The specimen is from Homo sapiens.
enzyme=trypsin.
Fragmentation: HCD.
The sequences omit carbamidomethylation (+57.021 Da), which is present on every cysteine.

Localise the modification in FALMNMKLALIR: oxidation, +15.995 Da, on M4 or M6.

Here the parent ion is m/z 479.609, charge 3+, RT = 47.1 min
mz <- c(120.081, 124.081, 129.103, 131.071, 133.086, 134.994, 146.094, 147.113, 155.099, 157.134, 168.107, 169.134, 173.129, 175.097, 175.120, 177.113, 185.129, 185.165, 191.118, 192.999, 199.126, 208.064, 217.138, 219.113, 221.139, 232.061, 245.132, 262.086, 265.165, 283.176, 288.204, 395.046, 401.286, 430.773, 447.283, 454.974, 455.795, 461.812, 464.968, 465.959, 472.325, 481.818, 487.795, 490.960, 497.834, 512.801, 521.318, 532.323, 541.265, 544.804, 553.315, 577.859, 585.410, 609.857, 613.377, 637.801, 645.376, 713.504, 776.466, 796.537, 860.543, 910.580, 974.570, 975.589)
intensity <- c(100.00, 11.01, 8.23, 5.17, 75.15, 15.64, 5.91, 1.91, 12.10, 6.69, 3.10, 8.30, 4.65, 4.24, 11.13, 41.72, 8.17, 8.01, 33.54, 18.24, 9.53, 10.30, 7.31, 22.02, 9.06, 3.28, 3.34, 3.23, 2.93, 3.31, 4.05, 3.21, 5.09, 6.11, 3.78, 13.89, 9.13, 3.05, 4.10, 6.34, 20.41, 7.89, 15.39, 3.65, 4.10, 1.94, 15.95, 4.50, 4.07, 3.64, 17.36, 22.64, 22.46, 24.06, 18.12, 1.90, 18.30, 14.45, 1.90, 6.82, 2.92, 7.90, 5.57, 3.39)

The observation of y_7²⁺ at 430.773, y_8²⁺ at 487.795 and y_7 at 860.543 is consistent with M6 and inconsistent with M4. The site is M6, and the peptide is written FALMNM[+15.9949]KLALIR.

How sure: 0.99
Fragment annotation: 175.12 -> y_1, 288.20 -> y_2, 401.29 -> y_3, 472.33 -> y_4, 585.41 -> y_5, 713.50 -> y_6, 860.54 -> y_7, 430.77 -> y_7²⁺, 487.80 -> y_8²⁺, 553.32 -> y_9²⁺, 609.86 -> y_10²⁺, 645.38 -> y_11²⁺, 219.11 -> b_2, 796.54 -> y_7-CH4SO, 910.58 -> y_8-CH4SO, 455.80 -> y_8-CH4SO²⁺, 521.32 -> y_9-CH4SO²⁺, 544.80 -> y_9-NH3²⁺, 577.86 -> y_10-CH4SO²⁺, 613.38 -> y_11-CH4SO²⁺, 191.12 -> a_2, 157.13 -> internal-AL-CO, 185.13 -> internal-AL, 217.14 -> internal-LM-CO, 245.13 -> internal-LM, 262.09 -> internal-NM[+15.9949], 120.08 -> imm(F)